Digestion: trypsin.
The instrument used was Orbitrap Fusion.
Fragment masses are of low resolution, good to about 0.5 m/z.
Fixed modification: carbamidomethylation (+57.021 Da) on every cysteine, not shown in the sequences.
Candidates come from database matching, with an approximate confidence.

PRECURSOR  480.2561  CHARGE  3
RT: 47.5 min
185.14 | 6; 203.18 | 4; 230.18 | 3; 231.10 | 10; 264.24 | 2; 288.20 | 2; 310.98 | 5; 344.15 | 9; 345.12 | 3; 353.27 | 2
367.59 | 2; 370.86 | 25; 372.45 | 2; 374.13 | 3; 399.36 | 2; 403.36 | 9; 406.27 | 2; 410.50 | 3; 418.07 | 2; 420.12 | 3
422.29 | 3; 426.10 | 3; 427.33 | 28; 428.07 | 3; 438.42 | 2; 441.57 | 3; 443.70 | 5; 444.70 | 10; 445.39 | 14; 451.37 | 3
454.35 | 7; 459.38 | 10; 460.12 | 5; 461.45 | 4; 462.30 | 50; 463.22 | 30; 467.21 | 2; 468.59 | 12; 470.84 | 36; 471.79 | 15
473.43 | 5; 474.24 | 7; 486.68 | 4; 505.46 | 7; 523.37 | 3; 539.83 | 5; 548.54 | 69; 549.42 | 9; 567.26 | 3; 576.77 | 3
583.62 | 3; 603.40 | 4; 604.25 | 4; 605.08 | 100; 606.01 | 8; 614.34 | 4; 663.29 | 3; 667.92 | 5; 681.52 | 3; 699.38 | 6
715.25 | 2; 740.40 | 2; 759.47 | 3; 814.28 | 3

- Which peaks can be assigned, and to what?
  y2 +LR: 288.20
y5 +ESV: 603.40
y6 +H: 740.40
y6(2+): 370.86
y7(2+) +I: 427.33
y9(2+) +EL: 548.54
y10(2+) +I: 605.08
b2 +DD: 231.10
b3 +I: 344.15
b6 +ELI: 699.38

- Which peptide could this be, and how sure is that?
  DDIELIHESVLR
Conf.: very high

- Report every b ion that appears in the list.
  b2, b3 and b6.

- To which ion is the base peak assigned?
  The signal at m/z 605.08 corresponds to y10(2+), namely the last 10 residues (IELIHESVLR), charge 2+.

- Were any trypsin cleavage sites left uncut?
  No missed cleavages.